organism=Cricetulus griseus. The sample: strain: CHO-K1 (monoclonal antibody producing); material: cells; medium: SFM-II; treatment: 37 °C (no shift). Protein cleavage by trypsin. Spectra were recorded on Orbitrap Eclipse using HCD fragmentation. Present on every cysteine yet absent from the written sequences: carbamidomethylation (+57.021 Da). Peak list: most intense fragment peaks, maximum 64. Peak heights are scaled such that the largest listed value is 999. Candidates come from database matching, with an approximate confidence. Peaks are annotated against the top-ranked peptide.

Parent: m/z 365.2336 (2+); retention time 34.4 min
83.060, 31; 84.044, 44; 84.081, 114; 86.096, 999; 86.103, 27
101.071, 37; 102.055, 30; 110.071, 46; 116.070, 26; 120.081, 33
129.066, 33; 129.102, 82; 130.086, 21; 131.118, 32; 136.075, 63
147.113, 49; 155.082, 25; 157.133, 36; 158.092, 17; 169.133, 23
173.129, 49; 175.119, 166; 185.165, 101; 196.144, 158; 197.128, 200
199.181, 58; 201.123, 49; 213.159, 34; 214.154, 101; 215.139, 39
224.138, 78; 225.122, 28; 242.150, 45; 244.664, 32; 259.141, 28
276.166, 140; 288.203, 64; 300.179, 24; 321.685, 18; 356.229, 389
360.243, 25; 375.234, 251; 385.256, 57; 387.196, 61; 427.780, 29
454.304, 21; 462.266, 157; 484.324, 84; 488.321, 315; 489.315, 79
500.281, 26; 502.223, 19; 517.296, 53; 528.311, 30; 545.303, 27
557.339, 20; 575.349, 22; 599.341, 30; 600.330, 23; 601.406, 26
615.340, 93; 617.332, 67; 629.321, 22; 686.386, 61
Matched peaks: 175.12 y1 +R; 276.17 y2 +T; 375.23 y3 +V; 488.32 y4 +L; 244.66 y4^2+; 601.41 y5 +I; 129.07 b2 +AG; 242.15 b3 +I; 454.30 b5 +LV; 158.09 y1-NH3; 259.14 y2-NH3; 224.14 b3-H2O; 101.07 a2; 214.15 a3; 356.23 parent-H2O^2+; 173.13 int(VT-CO); 185.17 int(LV-CO); 201.12 int(VT); 213.16 int(LV); 86.10 imm(L/I)
Proposed peptide: AGILVTR - confident
Modifications: none; Elemental formula: C32H60N10O9; Monoisotopic mass: 728.4545 Da; Error: -2.5 ppm; Matched intensity: 56%; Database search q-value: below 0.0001; Taxon: Cricetulus griseus; Precursor neutral mass: 728.453 Da